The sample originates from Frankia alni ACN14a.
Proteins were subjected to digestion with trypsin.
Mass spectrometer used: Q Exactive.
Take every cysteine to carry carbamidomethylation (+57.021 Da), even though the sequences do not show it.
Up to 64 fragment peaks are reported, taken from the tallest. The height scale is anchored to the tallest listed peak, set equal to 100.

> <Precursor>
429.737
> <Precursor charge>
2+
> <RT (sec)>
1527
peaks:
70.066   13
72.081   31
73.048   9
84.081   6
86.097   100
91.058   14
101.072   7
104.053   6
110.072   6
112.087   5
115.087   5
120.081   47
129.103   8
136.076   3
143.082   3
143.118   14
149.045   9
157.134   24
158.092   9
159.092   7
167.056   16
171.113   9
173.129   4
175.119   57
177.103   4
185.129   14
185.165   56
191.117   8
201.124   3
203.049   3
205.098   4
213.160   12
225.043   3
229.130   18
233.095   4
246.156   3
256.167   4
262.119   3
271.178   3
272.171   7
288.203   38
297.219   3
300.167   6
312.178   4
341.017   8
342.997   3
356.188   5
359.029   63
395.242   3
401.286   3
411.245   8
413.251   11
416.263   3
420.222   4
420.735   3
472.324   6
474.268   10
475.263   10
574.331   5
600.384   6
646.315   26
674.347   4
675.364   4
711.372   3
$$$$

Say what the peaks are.
Imm-V 72.081
Imm-L/I 86.097
Imm-R-NH3 112.087
y(1)-NH3 158.092
y(1) 175.119
a(2) 185.165
b(2) 213.160
y(2)-NH3 271.178
y(2) 288.203
prec-H2O++ 420.735
y(4) 474.268
y(6) 646.315

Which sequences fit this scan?
IVGDADLR (0.98)

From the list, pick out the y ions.
y1, y2, y4 and y6.

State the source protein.
Glycosyl transferase (FRAAL1252, Q0RRA7), residues 435 to 442.

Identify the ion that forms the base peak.
m/z 86.097 is Imm-L/I: the immonium ion of leucine or isoleucine.